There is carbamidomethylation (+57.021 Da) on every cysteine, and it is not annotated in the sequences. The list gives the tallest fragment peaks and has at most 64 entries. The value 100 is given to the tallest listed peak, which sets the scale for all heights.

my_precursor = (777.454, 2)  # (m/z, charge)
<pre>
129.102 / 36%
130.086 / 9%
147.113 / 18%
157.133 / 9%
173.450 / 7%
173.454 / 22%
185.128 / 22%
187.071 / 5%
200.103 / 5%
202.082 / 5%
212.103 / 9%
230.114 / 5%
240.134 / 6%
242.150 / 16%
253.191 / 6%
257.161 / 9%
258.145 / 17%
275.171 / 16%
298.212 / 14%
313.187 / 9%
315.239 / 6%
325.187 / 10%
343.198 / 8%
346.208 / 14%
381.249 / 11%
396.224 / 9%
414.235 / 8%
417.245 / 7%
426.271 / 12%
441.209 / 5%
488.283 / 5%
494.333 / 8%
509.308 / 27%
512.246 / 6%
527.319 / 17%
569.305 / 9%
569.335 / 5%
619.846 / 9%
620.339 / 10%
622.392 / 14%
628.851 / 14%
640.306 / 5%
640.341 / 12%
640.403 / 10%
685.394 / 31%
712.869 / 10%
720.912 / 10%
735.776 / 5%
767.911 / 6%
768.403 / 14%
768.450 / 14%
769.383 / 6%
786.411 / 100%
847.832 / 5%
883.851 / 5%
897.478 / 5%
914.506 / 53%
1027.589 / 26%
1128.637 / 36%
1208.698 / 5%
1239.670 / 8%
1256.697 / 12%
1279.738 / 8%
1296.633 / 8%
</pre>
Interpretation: LAIQTIKPSNAAAQK (0.99)
PTMs: none | Source protein: Membrane protein (SMUL_0711, A0AA86DYT6) | Location: 170-184 | Measured neutral mass: 1552.893 Da | Order taken from the database: P8-N10
Assignments:
129.102: y1-H2O
130.086: y1-NH3
147.113: y1
157.133: a2
185.128: b2
200.103: int. AQ
202.082: int. SN
212.103: int. QT-H2O
230.114: int. QT
242.150: int. IQ
257.161: y2-H2O
258.145: y2-NH3
275.171: y2
298.212: b3
313.187: int. AIQ
325.187: int. IQT-H2O
343.198: int. IQT
346.208: y3
414.235: int. AIQT
417.245: y4
426.271: b4
441.209: int. PSNAA
488.283: y5
509.308: b5-H2O
512.246: int. PSNAAA
527.319: b5
569.335: b11++
619.846: y12-H2O++
620.339: y12-NH3++
622.392: b6-H2O
628.851: y12++
640.403: b6
685.394: y13++
720.912: y14++
768.403: y8-H2O
768.450: parent-H2O++
769.383: y8-NH3
786.411: y8
897.478: y9-NH3
914.506: y9
1027.589: y10
1128.637: y11
1208.698: b12
1239.670: y12-NH3
1256.697: y12
1279.738: b13

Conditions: The study covers Sulfurospirillum multivorans and Sulfurospirillum cavolei NBRC 109482. Conditions of this sample: material: cells; extract: crude extract, short SDS gel cleanup. Peptides were generated by digestion with trypsin. Instrument used: Orbitrap Fusion. Fragmentation used: HCD.